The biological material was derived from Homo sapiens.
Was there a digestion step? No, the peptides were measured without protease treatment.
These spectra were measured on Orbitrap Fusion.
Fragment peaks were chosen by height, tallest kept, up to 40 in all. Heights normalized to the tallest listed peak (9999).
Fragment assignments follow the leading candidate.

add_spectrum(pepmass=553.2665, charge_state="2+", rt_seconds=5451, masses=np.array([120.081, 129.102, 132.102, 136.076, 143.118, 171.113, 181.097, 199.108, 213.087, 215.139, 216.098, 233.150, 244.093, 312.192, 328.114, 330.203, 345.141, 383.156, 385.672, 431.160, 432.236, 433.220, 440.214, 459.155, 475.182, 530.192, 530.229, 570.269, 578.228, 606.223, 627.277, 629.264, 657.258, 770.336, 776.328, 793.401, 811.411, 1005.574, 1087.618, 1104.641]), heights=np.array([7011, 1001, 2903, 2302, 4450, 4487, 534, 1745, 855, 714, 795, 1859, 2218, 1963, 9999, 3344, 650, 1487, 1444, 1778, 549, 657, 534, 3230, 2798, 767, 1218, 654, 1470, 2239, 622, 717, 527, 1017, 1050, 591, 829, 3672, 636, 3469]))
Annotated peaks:
y1 +L	132.102
y2 +T	233.150
y3 +P	330.203
b2 +AV	171.113
b7	776.328
y2-H2O	215.139
y3-H2O	312.192
y7-H2O	770.336
b6-H2O	627.277
a2	143.118
PDD internal	328.114
PDDM internal	459.155
FPDD internal	475.182
PDDMPT internal	657.258
imm(F)	120.081
Best hit: AVFPDDMPTL (fairly confident)
PTMs: none | Monoisotopic mass: 1104.5161 Da | Mass error: +2.1 ppm | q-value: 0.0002 | Species: Homo sapiens | Neutral mass: 1104.518 Da | Order not fixed by the main ion series: A1-V2, F3-M7